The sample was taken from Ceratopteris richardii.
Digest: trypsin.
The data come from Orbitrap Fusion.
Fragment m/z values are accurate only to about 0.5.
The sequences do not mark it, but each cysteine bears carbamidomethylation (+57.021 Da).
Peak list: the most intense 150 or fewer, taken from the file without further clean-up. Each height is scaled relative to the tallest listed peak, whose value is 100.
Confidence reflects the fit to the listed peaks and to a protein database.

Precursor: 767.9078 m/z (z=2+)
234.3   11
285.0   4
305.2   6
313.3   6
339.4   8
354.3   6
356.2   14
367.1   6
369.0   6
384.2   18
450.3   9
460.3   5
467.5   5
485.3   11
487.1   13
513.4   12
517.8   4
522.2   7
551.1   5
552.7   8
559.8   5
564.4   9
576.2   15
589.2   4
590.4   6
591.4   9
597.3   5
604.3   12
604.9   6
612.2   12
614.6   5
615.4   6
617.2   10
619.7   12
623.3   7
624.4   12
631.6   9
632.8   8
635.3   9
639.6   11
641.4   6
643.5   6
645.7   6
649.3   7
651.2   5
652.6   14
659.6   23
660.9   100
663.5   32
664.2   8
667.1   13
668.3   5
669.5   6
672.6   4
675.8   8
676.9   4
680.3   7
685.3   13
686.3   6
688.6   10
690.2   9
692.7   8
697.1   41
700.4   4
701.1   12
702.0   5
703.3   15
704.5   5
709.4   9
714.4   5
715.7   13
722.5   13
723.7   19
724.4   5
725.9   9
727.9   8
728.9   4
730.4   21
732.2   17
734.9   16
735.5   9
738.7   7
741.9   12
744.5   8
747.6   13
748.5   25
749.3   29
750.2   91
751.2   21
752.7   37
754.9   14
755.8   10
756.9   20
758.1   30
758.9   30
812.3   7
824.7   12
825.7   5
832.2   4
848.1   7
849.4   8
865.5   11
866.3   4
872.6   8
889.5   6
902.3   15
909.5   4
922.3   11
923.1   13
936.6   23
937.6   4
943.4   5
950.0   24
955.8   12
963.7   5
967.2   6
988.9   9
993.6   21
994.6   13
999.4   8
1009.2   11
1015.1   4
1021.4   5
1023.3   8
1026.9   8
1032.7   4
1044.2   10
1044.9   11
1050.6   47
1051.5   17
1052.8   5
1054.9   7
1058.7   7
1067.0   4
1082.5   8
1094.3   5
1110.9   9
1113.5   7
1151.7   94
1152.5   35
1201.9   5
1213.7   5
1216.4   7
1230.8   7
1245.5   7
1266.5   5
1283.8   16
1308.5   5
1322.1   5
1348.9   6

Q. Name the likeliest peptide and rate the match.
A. AAAGITGGSVSTASVASK [0.99]

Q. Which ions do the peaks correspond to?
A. 234.3 y2, 305.2 y3, 384.2 b5, 467.5 b6-H2O, 485.3 b6, 663.5 y7, 697.1 y16++, 750.2 y8, 751.2 y8 isotope, 872.6 b11, 936.6 y10, 937.6 y10 isotope, 993.6 y11, 994.6 y11 isotope, 1032.7 y12-H2O, 1050.6 y12, 1051.5 y12 isotope, 1151.7 y13, 1152.5 y13 isotope, 1230.8 b15, 1283.8 b16-H2O